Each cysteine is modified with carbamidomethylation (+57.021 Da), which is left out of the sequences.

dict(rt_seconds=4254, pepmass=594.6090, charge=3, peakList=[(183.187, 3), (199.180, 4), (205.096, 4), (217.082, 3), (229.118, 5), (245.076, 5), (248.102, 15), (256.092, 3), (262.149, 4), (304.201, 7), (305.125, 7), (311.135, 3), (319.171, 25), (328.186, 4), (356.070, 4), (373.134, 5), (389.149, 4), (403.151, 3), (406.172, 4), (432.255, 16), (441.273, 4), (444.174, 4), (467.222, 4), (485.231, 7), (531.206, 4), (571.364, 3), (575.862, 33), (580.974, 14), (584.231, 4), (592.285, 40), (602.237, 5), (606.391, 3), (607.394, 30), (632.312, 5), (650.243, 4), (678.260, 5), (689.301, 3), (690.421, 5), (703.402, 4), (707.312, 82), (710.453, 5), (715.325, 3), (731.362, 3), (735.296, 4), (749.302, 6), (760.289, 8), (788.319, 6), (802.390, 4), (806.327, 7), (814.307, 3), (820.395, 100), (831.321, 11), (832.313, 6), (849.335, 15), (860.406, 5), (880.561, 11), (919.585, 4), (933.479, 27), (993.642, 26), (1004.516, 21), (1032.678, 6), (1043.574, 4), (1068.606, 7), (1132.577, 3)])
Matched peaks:
205.096 FG internal
217.082 TD internal
229.118 ID internal
245.076 DE internal
248.102 b2
262.149 y2
305.125 b3
319.171 y3
373.134 DEQ internal
389.149 IDC internal
406.172 b4
432.255 y4
444.174 DEQA internal
592.285 y5
650.243 b6
689.301 y6-H2O
707.312 y6
760.289 b7-H2O
802.390 y7-H2O
820.395 y7
831.321 b8-H2O
832.313 b8-NH3
849.335 b8
933.479 y8
1004.516 y9
1132.577 y10
Match: [+43.0058]-GFGTDEQAIIDCLGSR [99%]
Mass error: +0.1 ppm
Backbone bonds with an ion: 12 of 15
Protein: Annexin A11 (ANXA11, P50995)
Taxon: Homo sapiens
Measured neutral mass: 1780.805 Da
Residues the ladder does not order: G1-F2, D5-E6, S15-R16

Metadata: Sample source (organism): Homo sapiens. Conditions of this sample: strain: BT-474; material: cultured breast cancer cells; extract: full proteome, hydrophilic strong anion exchange fractionation; fraction: 14. Enzyme: trypsin. Fragmentation: HCD.